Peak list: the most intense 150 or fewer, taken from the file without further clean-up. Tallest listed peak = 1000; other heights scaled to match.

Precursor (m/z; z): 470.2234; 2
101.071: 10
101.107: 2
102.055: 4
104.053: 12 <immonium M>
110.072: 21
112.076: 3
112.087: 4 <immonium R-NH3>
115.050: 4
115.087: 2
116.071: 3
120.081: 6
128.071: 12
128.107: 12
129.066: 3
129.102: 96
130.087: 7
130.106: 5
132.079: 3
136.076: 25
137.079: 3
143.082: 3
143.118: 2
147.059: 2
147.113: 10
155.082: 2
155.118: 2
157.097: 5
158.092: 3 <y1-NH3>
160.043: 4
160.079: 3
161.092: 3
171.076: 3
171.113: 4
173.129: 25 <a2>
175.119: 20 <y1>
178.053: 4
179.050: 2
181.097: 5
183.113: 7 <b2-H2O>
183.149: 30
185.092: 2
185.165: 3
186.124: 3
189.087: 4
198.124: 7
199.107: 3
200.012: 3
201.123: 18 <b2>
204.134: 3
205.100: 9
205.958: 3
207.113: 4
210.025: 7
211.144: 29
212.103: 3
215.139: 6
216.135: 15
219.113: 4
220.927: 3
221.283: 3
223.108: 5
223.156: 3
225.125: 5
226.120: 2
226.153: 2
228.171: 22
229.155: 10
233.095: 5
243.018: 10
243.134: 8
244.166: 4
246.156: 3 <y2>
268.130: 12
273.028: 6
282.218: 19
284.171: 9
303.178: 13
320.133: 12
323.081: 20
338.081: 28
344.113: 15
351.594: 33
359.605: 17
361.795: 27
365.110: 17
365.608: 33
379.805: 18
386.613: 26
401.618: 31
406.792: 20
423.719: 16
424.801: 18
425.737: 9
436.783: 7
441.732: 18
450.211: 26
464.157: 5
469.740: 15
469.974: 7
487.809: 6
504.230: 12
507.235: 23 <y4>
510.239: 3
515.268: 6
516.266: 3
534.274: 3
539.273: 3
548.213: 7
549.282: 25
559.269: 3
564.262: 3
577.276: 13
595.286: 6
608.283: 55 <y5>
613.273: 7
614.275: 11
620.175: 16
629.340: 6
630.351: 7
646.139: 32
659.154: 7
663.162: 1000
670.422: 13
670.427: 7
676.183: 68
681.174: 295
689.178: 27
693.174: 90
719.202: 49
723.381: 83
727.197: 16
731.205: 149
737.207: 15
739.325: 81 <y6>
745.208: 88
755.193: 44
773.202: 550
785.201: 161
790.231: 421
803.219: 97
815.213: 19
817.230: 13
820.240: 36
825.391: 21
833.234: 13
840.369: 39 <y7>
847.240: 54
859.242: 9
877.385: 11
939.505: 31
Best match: VTMTC(pam)SAR
How sure: 40%
Could also be: -
Observed mass: 938.432 Da

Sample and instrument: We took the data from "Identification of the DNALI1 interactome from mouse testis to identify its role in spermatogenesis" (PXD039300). Sampled organism(s): Mus musculus. Sample details: material: testis; genotype: wild type; treatment: anti-DNALI1 immunoprecipitation; extract: anti-DNALI1 immunoprecipitate; method: Orbitrap Fusion HCD DDA. Digestion protease: trypsin. Charge deconvolution was applied to those fragments whose charge was readable.